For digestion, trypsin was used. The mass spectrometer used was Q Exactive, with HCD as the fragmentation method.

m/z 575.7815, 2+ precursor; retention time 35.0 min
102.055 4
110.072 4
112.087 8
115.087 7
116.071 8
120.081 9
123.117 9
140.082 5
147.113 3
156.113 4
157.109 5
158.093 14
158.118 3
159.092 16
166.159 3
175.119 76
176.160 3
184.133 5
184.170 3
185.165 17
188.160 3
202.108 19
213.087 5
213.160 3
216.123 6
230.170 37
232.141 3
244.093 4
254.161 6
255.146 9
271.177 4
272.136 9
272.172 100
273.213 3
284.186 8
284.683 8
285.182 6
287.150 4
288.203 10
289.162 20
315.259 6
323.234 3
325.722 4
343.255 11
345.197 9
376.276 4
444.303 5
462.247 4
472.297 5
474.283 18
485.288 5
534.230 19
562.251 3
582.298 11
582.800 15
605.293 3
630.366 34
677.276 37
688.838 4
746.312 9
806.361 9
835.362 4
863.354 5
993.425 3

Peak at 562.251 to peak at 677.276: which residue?
The residue matching the gap of 115.025 is aspartate (D), residue mass 115.027.

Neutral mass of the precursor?
M = (m/z − 1.00728) × 2 = 1149.548 Da.

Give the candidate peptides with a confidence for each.
- [TMT6plex]-DGC[Carbamidomethyl]DWIR	0.98

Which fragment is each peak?
R-NH3 immonium: 112.09
y1-H2O: 157.11
y1-NH3: 158.09
W immonium: 159.09
y1: 175.12
cleaved tag: 230.17
y2-NH3: 271.18
y2: 288.20
b1: 345.20
y3: 474.28
b3: 562.25
b4: 677.28
y6: 806.36
a5: 835.36
b5: 863.35

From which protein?
RanBP-type and C3HC4-type zinc finger-containing protein 1 (Rbck1, Q9WUB0), residues 456 to 462.

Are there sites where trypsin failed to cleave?
No.